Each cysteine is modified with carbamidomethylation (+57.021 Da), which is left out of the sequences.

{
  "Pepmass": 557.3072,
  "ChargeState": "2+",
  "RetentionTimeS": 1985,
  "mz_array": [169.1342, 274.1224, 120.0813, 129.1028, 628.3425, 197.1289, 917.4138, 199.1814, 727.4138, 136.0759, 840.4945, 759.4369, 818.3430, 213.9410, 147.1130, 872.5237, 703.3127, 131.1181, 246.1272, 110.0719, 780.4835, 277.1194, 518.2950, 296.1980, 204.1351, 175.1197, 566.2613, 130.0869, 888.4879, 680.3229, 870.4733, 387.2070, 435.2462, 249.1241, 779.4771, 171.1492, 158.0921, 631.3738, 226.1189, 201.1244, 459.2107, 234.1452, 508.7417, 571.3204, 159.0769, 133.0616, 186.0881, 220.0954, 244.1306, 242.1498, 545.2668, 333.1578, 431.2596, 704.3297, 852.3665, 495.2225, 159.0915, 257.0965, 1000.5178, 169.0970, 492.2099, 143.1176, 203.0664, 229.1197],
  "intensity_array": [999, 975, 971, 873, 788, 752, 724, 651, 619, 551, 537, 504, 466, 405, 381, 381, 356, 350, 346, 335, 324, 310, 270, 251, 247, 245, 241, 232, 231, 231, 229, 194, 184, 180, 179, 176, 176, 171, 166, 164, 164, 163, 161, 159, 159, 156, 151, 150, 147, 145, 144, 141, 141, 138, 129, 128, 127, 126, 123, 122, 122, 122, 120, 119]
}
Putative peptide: ICIVGPNGVGK
Conf.: 99%
PTMs: only the fixed ones
Molecular formula: C48H84N14O14S
Precursor mass error: -1.2 ppm
Bond coverage: 7 of 10
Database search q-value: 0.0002
Neutral mass: 1112.600 Da
Matched peaks:
m/z 129.1028: y1-H2O
m/z 130.0869: y1-NH3
m/z 147.1130: y1
m/z 204.1351: y2
m/z 246.1272: a2
m/z 274.1224: b2
m/z 387.2070: b3
m/z 571.3204: y6
m/z 628.3425: y7
m/z 727.4138: y8
m/z 840.4945: y9
m/z 1000.5178: y10

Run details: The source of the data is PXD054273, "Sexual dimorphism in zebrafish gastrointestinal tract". This sample is of Danio rerio origin. Recorded for this sample: material: gastrointestinal tract. The protease used was trypsin. Peptides were fragmented with HCD and the spectra were recorded on Q Exactive HF.